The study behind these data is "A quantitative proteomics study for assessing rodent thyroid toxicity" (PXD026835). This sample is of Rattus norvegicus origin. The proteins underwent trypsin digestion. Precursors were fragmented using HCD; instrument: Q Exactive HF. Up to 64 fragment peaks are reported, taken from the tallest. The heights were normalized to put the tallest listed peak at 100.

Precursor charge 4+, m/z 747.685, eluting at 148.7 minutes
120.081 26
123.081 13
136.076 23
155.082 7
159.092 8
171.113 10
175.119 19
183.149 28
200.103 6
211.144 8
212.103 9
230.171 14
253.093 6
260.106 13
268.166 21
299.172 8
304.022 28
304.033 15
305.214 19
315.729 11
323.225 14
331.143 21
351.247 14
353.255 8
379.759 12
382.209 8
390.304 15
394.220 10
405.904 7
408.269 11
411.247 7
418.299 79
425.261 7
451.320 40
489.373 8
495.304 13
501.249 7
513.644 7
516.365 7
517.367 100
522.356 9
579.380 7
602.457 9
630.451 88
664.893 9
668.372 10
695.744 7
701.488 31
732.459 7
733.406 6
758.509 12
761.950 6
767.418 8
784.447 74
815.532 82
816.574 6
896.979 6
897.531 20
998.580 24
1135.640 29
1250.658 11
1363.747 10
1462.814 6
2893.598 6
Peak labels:
y1 +R 175.12
y3 +HV 411.25
y6 +PYL 784.45
y7 +I 897.53
y8 +T 998.58
y9 +H 1135.64
y10 +D 1250.66
y11 +L 1363.75
y12 +V 1462.81
y15(2+) +MQA 896.98
b1 +[+304.2071]-L 418.30
b2 +V 517.37
b3 +L 630.45
b4 +A 701.49
b5 +G 758.51
b6 +G 815.53
y3-17 394.22
a1 390.30
a2 489.37
a3 602.46
internal GP 155.08
internal LG 171.11
internal PL-28 183.15
internal QA 200.10
internal PL 211.14
internal GGP 212.10
internal DH 253.09
internal MQ 260.11
internal GPL 268.17
internal QAV 299.17
internal MQA 331.14
imm. Y 136.08
cleaved tag 305.21
Top hit: [+304.2071]-LVLAGGPLGIMQAVLDHTIPYLHVR 99%
PTMs: a TMTpro tag on the N-terminus
Elemental formula: C132[13C]7H228N34[15N]2O34S
Calculated mass: 2986.7115 Da
Explained intensity: 70%
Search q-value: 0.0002
Organism: Rattus norvegicus
Measured neutral mass: 2986.711 Da
Order not fixed by the main ion series: P7-I10, M11-A13, P20-L22, H23-V24